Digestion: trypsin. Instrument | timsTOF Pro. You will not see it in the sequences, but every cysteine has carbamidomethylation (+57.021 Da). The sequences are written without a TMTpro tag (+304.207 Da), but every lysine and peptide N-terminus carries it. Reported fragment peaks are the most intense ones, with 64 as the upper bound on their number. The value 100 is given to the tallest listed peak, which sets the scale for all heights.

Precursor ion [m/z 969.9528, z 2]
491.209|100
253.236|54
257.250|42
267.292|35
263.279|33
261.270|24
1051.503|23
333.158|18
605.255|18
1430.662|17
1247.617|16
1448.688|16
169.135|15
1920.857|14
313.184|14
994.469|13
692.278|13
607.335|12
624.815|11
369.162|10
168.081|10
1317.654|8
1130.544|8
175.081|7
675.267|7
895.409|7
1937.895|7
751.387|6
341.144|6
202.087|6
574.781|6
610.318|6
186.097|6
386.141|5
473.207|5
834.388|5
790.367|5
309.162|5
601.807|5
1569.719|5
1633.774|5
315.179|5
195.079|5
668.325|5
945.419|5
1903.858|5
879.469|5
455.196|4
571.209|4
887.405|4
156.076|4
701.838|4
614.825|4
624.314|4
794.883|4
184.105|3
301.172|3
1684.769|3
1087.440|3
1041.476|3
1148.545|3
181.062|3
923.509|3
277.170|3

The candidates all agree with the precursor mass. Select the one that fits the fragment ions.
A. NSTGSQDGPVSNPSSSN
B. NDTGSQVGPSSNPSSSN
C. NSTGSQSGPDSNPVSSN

A. How many b and y ions does each candidate match? 11 for A, 5 for B and 2 for C.

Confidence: very high, 99%
Assigned peaks:
ion	m/z
y5	491.21
b8	1051.50
y6	605.26
b12-H2O	1430.66
b10	1247.62
b12	1448.69
b7	994.47
y7	692.28
b3	607.34
b9-H2O	1130.54
y7-NH3	675.27
b5	751.39
y10	945.42
b9	1148.55